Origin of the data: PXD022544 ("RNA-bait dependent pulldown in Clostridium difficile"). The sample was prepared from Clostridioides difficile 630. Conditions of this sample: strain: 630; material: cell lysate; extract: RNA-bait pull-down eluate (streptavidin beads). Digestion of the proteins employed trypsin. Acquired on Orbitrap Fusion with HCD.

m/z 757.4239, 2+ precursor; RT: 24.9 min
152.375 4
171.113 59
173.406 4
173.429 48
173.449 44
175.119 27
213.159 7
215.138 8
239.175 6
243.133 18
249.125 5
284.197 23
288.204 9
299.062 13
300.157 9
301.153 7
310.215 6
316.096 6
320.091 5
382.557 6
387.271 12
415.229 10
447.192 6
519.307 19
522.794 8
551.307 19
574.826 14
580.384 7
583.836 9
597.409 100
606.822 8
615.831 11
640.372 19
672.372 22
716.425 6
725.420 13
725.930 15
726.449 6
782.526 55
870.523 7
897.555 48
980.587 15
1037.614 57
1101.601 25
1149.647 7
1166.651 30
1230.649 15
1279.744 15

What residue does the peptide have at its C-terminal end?
It is arginine (R).

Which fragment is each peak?
y1+ 175.119 | y2+ 288.204 | y3+ 387.271 | y5+ 597.409 | y7+ 782.526 | y8+ 897.555 | y9++ 522.794 | y10+ 1101.601 | y10++ 551.307 | y11+ 1230.649 | y11++ 615.831 | y12++ 672.372 | b2+ 171.113 | b3+ 284.197 | y5-NH3+ 580.384 | y9-CH4SO+ 980.587 | y10-CH4SO+ 1037.614 | y10-CH4SO++ 519.307 | y11-CH4SO+ 1166.651 | y11-H2O++ 606.822 | y12-CH4SO+ 1279.744 | y12-CH4SO++ 640.372 | p-CH4SO++ 725.420 | int VL 213.159 | int LE-CO 215.138 | int LE 243.133 | int LEG 300.157 | int DGK 301.153 | int PIV 310.215 | int GM(ox)D 320.091 | int LEGM(ox) 447.192

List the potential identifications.
1) AVLEGM(ox)DGKPIVIR (prob. 99%)

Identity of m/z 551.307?
The identity of the m/z 551.307 peak is y10++: the last 10 residues (GMDGKPIVIR), charge 2+.

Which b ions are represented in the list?
b2 and b3.